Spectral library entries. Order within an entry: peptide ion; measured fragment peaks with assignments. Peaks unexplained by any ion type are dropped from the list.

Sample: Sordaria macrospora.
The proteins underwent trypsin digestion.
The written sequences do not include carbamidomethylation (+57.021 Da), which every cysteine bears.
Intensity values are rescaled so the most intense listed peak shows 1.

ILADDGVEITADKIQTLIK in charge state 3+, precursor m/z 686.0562
MZ:199.180, abundance:1.00, label:a2
MZ:1130.675, abundance:0.57, label:y10
MZ:227.175, abundance:0.43, label:b2
MZ:1373.802, abundance:0.33, label:y12 M+1
MZ:915.500, abundance:0.26, label:y17++
MZ:1243.763, abundance:0.24, label:y11
MZ:1372.809, abundance:0.23, label:y12
MZ:1029.624, abundance:0.14, label:y9
MZ:871.478, abundance:0.12, label:y16-NH3++
MZ:843.561, abundance:0.12, label:y7
MZ:602.387, abundance:0.11, label:y5
MZ:958.592, abundance:0.11, label:y8
MZ:260.197, abundance:0.11, label:y2
MZ:147.113, abundance:0.09, label:y1
MZ:399.225, abundance:0.09, label:int(GVEI)
MZ:288.083, abundance:0.08, label:int(DDG)
MZ:359.119, abundance:0.07, label:int(ADDG)
MZ:272.124, abundance:0.06, label:int(DGV)
MZ:474.331, abundance:0.06, label:y4
MZ:215.139, abundance:0.06, label:int(IT)
MZ:906.992, abundance:0.06, label:y17-NH3++
MZ:715.475, abundance:0.05, label:y6
MZ:387.150, abundance:0.05, label:int(DDGV)
MZ:401.165, abundance:0.04, label:int(DGVE)
MZ:229.119, abundance:0.04, label:int(VE)
MZ:1354.769, abundance:0.04, label:y12-H2O
MZ:244.129, abundance:0.03, label:int(DK)
MZ:879.975, abundance:0.03, label:y16++
MZ:1113.647, abundance:0.03, label:y10-NH3
MZ:822.461, abundance:0.03, label:y15++
MZ:302.096, abundance:0.03, label:int(ADD)
MZ:286.140, abundance:0.02, label:int(GVE)
ID confidence: near certain

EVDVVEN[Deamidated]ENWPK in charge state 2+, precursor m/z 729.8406
MZ:917.399, abundance:1.00, label:y7
MZ:1016.470, abundance:0.92, label:y8
MZ:201.123, abundance:0.74, label:a2
MZ:326.134, abundance:0.69, label:b3-H2O
MZ:788.358, abundance:0.63, label:y6
MZ:244.165, abundance:0.49, label:y2
MZ:344.145, abundance:0.48, label:b3
MZ:1230.561, abundance:0.36, label:y10
MZ:211.107, abundance:0.35, label:b2-H2O
MZ:673.332, abundance:0.33, label:y5
MZ:443.213, abundance:0.28, label:b4
MZ:229.118, abundance:0.27, label:b2
MZ:425.202, abundance:0.26, label:b4-H2O
MZ:899.391, abundance:0.24, label:y7-H2O
MZ:187.108, abundance:0.23, label:int(VD-CO)
MZ:415.219, abundance:0.19, label:a4
MZ:215.103, abundance:0.18, label:int(VD)
MZ:544.287, abundance:0.17, label:y4
MZ:430.241, abundance:0.15, label:y3
MZ:1115.536, abundance:0.14, label:y9
MZ:314.170, abundance:0.11, label:int(VDV)
MZ:226.155, abundance:0.10, label:y2-H2O
MZ:359.120, abundance:0.08, label:int(N[Deamidated]EN)
MZ:129.102, abundance:0.08, label:y1-H2O
MZ:147.113, abundance:0.07, label:y1
MZ:545.194, abundance:0.06, label:int(N[Deamidated]ENW)
MZ:102.054, abundance:0.05, label:a1
MZ:900.373, abundance:0.05, label:y7-NH3
MZ:488.162, abundance:0.03, label:int(EN[Deamidated]EN)
MZ:524.269, abundance:0.03, label:b5-H2O
MZ:159.092, abundance:0.03, label:Imm-W
MZ:171.149, abundance:0.03, label:int(VV-CO)
MZ:199.145, abundance:0.03, label:int(VV)
MZ:130.086, abundance:0.03, label:y1-NH3
ID confidence: near certain

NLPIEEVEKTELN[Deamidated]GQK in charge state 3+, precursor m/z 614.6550
MZ:200.139, abundance:1.00, label:a2
MZ:807.913, abundance:0.38, label:y14++
MZ:183.149, abundance:0.37, label:int(LP-CO)
MZ:447.219, abundance:0.25, label:y4
MZ:790.394, abundance:0.21, label:y7
MZ:469.229, abundance:0.20, label:int(PIEE)
MZ:332.192, abundance:0.20, label:y3
MZ:1047.529, abundance:0.18, label:y9
MZ:1614.814, abundance:0.15, label:y14
MZ:702.849, abundance:0.15, label:y12++
MZ:228.134, abundance:0.14, label:b2
MZ:211.143, abundance:0.13, label:int(LP)
MZ:1404.702, abundance:0.13, label:y12
MZ:1386.664, abundance:0.13, label:y12-H2O
MZ:918.494, abundance:0.12, label:y8
MZ:129.102, abundance:0.11, label:y1-H2O
MZ:340.187, abundance:0.11, label:int(PIE)
MZ:759.390, abundance:0.09, label:y13++
MZ:568.295, abundance:0.09, label:b10-H2O++
MZ:1146.609, abundance:0.09, label:y10
MZ:560.302, abundance:0.08, label:y5
MZ:697.337, abundance:0.07, label:int(PIEEVE)
MZ:1275.634, abundance:0.07, label:y11
MZ:689.341, abundance:0.06, label:y6
MZ:1596.792, abundance:0.06, label:y14-H2O
MZ:147.112, abundance:0.06, label:y1
MZ:1029.506, abundance:0.05, label:y9-H2O
MZ:259.092, abundance:0.05, label:int(EE)
MZ:138.091, abundance:0.04, label:y2++
MZ:231.097, abundance:0.03, label:int(TE)
MZ:358.160, abundance:0.02, label:int(EEV)
MZ:1257.629, abundance:0.02, label:y11-H2O
MZ:258.144, abundance:0.02, label:y2-NH3
MZ:638.321, abundance:0.02, label:y11++
MZ:372.177, abundance:0.02, label:int(IEE)
MZ:429.206, abundance:0.02, label:y4-H2O
MZ:772.380, abundance:0.02, label:y7-H2O
MZ:573.805, abundance:0.02, label:y10++
MZ:301.115, abundance:0.02, label:int(N[Deamidated]GQ)
MZ:130.086, abundance:0.02, label:y1-NH3
MZ:243.134, abundance:0.02, label:int(IE)
MZ:430.194, abundance:0.02, label:y4-NH3
MZ:215.139, abundance:0.01, label:int(IE-CO)
ID confidence: near certain